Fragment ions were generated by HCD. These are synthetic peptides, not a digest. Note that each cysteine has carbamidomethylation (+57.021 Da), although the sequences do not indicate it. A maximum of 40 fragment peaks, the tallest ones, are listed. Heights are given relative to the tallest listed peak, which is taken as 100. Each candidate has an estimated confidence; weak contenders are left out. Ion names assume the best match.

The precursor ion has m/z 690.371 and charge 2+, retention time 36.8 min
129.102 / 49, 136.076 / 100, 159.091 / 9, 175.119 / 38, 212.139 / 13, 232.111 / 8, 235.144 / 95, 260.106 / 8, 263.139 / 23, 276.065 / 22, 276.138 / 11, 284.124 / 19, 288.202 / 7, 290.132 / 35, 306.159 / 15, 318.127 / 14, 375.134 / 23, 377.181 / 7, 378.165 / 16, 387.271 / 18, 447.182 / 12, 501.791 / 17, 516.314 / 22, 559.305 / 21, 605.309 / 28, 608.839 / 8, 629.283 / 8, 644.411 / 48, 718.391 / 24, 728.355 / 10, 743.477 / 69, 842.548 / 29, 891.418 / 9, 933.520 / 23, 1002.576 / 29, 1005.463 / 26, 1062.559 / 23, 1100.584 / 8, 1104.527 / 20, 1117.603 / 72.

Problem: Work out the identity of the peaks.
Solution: y1+ (175.119) | y2+ (288.202) | y3+ (387.271) | y4+ (516.314) | y5+ (644.411) | y6+ (743.477) | y7+ (842.548) | y8+ (1002.576) | y8++ (501.791) | y9+ (1117.603) | y9++ (559.305) | y10++ (608.839) | b2+ (263.139) | b3+ (378.165) | y9-NH3+ (1100.584) | a2+ (235.144) | int CV-CO (232.111) | int CV (260.106) | int DC (276.065) | int VDC (375.134) | imm. Y (136.076)

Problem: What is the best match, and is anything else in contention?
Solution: YVDCVVKEVLR (99%)

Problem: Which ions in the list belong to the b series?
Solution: b2 and b3.

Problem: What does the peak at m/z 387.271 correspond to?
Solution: m/z 387.271, ion y3+, the last 3 residues (VLR), charge 1+.